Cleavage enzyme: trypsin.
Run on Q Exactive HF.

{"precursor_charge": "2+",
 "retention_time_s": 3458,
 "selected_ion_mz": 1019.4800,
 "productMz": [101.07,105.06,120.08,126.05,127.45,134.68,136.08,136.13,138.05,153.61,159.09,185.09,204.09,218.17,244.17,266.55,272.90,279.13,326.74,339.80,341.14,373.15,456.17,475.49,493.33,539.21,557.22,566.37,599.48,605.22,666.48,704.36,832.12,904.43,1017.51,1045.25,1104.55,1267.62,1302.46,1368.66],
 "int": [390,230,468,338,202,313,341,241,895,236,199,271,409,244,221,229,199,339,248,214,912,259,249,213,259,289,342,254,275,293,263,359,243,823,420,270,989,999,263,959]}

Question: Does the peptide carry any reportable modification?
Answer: No reportable modification.

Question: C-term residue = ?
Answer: That is arginine (R).

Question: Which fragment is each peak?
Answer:
y6 704.36
y8 +AE 904.43
y9 +L 1017.51
y10 +S 1104.55
y11 +Y 1267.62
y12 +T 1368.66
b3 +DPQ 341.14
b4 +D 456.17
b5 +T 557.22
b5-H2O 539.21
a2 185.09
imm. Q 101.07
imm. Y 136.08

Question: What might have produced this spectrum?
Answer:
#1 DPQDTLTYSLAEEETLGR: near certain

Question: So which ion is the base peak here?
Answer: At m/z 1267.62: y11, corresponding to the last 11 residues (YSLAEEETLGR), charge 1+.

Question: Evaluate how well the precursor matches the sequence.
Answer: From the calculated m/z, 1019.4842, an error of -4.1 ppm follows.

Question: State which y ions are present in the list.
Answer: y6, y8, y9, y10, y11 and y12.

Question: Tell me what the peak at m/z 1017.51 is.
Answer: The signal at m/z 1017.51 is annotated y9: the last 9 residues (LAEEETLGR), charge 1+.